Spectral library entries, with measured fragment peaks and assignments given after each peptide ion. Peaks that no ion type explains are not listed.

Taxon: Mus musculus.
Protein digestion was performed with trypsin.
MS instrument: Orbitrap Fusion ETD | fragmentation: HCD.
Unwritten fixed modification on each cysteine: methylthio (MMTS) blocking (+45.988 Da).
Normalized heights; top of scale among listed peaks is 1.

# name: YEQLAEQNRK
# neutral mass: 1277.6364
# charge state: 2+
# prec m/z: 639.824
129.10/0.135 = y1-H2O
136.08/0.448 = imm(Y)
147.11/0.089 = y1
240.10/0.074 = int. EQ-H2O
258.11/0.079 = int. EQ
265.12/0.363 = a2
293.11/0.256 = b2
417.26/0.059 = y3
421.17/0.338 = b3
484.77/0.200 = y8-H2O++
485.26/0.309 = y8-NH3++
493.77/0.136 = y8++
534.26/0.065 = b4
545.32/0.231 = y4
549.29/0.062 = y9-H2O++
558.29/0.087 = y9++
674.36/0.365 = y5
728.37/0.103 = y6-NH3
745.40/1.000 = y6
841.45/0.089 = y7-NH3
858.48/0.684 = y7
969.52/0.181 = y8-NH3
986.54/0.427 = y8
1115.58/0.076 = y9
END
Confidence: 99%